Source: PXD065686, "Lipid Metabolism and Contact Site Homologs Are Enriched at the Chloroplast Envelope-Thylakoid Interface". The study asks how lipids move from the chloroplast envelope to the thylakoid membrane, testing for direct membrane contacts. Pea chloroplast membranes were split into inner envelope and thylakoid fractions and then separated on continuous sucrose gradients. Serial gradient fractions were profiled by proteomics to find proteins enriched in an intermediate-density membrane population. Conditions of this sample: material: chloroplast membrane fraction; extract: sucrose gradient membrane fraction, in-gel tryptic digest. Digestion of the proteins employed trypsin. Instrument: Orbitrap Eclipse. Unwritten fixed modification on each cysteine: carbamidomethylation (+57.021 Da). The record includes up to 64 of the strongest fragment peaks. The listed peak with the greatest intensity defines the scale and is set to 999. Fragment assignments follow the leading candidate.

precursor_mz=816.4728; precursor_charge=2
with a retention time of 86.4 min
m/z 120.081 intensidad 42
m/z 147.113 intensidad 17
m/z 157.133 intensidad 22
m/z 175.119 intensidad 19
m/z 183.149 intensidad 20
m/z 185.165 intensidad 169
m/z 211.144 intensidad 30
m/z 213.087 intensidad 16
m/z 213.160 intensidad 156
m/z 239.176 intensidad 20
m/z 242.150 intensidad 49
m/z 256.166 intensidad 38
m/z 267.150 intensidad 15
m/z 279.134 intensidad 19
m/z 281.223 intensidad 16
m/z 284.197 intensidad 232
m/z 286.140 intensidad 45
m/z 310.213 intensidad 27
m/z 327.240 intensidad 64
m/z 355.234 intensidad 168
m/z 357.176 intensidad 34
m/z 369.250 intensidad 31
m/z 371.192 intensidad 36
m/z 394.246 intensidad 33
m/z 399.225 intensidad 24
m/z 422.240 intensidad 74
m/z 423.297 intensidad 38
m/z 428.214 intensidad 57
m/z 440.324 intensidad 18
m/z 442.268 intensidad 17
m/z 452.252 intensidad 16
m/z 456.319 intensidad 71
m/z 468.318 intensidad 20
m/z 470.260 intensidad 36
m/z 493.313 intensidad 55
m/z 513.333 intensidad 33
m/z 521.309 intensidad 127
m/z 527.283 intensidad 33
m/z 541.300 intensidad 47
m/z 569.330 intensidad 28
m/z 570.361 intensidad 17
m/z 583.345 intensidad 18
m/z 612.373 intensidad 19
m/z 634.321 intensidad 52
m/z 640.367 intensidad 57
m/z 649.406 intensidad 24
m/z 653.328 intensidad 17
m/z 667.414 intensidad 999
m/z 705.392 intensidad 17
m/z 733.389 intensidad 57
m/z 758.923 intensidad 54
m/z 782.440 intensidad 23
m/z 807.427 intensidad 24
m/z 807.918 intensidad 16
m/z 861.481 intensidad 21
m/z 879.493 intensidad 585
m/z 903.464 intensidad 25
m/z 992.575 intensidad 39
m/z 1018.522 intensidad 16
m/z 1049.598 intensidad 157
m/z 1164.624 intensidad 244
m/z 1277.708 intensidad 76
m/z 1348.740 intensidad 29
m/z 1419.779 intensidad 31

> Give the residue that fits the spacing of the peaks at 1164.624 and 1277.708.
It works out to 113.084, which fits leucine or isoleucine (L/I) (residue mass 113.084).

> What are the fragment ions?
- y1 +K, 147.113
- y4 +PLV, 456.319
- y6 +GG, 570.361
- y7 +P, 667.414
- y8 +D, 782.440
- y9 +P, 879.493
- y10 +L, 992.575
- y11 +G, 1049.598
- y12 +D, 1164.624
- y13 +I, 1277.708
- y14 +A, 1348.740
- y15 +A, 1419.779
- b2 +LV, 213.160
- b3 +A, 284.197
- b4 +A, 355.234
- b5 +I, 468.318
- b6 +D, 583.345
- b7 +G, 640.367
- y9-H2O, 861.481
- a2, 185.165
- a4, 327.240
- a5, 440.324
- a7, 612.373
- internal LP-CO, 183.149
- internal LP, 211.144
- internal PD, 213.087
- internal VAA, 242.150
- internal AAI, 256.166
- internal IDG, 286.140
- internal PLV, 310.213
- internal AIDG, 357.176
- internal AAID, 371.192
- internal IDGL, 399.225
- internal PGGPL, 422.240
- internal PGGPLV, 521.309

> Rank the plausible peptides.
LVAAIDGLPDPGGPLVK (99%)